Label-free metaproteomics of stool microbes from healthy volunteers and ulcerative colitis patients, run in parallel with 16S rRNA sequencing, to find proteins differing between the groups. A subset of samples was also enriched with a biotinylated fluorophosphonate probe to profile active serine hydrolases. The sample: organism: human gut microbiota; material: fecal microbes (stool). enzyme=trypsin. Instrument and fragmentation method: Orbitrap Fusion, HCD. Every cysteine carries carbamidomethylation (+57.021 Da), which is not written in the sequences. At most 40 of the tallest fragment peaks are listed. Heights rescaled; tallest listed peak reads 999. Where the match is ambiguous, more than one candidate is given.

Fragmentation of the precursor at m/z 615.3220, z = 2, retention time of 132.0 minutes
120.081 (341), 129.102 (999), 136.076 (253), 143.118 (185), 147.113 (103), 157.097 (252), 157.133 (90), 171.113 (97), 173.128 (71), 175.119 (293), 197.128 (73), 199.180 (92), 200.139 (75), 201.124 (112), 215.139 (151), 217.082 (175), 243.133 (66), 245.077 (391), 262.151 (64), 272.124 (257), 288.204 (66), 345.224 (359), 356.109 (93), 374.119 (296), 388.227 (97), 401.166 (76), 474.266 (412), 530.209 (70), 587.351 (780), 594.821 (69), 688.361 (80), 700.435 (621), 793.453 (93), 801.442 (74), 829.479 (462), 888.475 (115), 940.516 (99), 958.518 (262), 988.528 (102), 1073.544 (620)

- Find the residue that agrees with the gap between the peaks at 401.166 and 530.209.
  With a residue mass of 129.043, glutamate (E) matches the gap of 129.043.

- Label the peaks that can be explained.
  175.119 = y1, 288.204 = y2, 345.224 = y3, 474.266 = y4, 587.351 = y5, 700.435 = y6, 829.479 = y7, 958.518 = y8, 1073.544 = y9, 157.097 = b2, 272.124 = b3, 401.166 = b4, 530.209 = b5, 940.516 = y8-18, 129.102 = a2, 143.118 = int GL-28, 171.113 = int GL, 215.139 = int EI-28, 217.082 = int DE-28, 243.133 = int EI, 245.077 = int DE, 356.109 = int DEE-18, 374.119 = int DEE

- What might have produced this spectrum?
  GVDEEIIEGLR
ID confidence: very high
Alternatives: none found

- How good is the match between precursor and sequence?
  Against the calculated m/z of 615.3222, the error is -0.4 ppm.

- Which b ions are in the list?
  b2, b3, b4 and b5.

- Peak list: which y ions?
  y1, y2, y3, y4, y5, y6, y7, y8 and y9.

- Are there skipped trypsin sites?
  None present.